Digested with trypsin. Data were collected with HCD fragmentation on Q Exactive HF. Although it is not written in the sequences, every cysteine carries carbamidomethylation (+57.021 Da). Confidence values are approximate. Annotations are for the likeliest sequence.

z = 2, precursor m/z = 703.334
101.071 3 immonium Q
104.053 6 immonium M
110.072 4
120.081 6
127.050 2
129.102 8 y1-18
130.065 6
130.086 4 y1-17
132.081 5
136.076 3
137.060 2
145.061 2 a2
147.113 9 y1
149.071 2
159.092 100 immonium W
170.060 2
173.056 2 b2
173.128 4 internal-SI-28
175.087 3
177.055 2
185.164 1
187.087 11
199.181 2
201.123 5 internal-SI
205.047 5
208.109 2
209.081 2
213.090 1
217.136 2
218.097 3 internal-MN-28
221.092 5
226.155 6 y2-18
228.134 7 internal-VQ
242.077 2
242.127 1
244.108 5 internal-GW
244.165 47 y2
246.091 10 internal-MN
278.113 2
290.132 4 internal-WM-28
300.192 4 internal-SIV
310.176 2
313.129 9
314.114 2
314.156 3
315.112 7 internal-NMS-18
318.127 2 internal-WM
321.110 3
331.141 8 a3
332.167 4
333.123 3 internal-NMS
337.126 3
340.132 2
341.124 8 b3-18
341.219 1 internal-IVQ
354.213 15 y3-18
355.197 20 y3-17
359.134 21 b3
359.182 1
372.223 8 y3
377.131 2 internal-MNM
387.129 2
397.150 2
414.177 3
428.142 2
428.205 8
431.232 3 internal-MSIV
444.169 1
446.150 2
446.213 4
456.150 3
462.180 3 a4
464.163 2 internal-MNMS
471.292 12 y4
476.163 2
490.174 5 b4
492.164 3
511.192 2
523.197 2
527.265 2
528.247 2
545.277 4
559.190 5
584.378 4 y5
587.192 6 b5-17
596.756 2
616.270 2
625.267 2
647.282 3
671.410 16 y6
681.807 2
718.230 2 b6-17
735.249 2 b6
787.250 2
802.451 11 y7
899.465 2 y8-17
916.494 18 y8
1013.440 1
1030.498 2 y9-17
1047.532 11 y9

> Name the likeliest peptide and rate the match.
N[Deamidated]GWMNMSIVQPK (confident, 98%)

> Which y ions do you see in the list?
y1, y2, y3, y4, y5, y6, y7, y8 and y9.

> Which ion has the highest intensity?
Peak at m/z 159.092, assigned immonium W: the immonium ion of tryptophan.

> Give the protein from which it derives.
Parasitophorous vacuolar protein 2 (PF3D7_1226900, Q8I5E9), residues 57 to 68.